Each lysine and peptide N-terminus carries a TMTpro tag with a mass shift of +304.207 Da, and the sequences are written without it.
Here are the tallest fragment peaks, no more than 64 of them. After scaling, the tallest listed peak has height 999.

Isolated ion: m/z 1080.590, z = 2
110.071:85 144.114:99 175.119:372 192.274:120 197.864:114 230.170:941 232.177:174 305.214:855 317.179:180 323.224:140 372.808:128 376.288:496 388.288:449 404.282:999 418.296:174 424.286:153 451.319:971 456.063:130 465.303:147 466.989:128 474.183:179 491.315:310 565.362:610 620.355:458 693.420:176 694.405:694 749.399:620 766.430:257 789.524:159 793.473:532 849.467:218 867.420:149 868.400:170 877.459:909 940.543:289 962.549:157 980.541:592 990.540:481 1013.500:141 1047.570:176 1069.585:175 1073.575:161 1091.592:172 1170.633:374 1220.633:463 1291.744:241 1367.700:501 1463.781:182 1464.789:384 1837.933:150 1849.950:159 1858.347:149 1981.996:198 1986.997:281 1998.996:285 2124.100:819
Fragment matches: y1 +K (451.319), y2 +N (565.362), y3 +E (694.405), y4 +V (793.473), y5 +F (940.543), y6 +E (1069.585), y7 +T (1170.633), b1 +V (404.282), b2 +S (491.315), b3 +E (620.355), b4 +E (749.399), b5 +Q (877.459), b6 +L (990.540), b7 +T (1091.592), b8 +E (1220.633), b9 +F (1367.700), b7-H2O (1073.575), a1 (376.288), a5 (849.467), a6 (962.549), int(SEEQ) (474.183), cleaved tag (305.214)
Top hit: VSEEQLTEFVENK
Reliability: firm, 99%
Theoretical neutral mass: 2159.1607 Da; Share of listed intensity explained: 56%; Backbone bonds with an ion: 12 of 12; Order taken from the database: none

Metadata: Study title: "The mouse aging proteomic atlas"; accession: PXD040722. Source species: Mus musculus. Sample conditions: strain: C57BL/6J; genotype: wild type; mixed in run: ages 6, 15, 24 and 30 months. The peptides result from digestion with trypsin. Instrument = Orbitrap Fusion Lumos.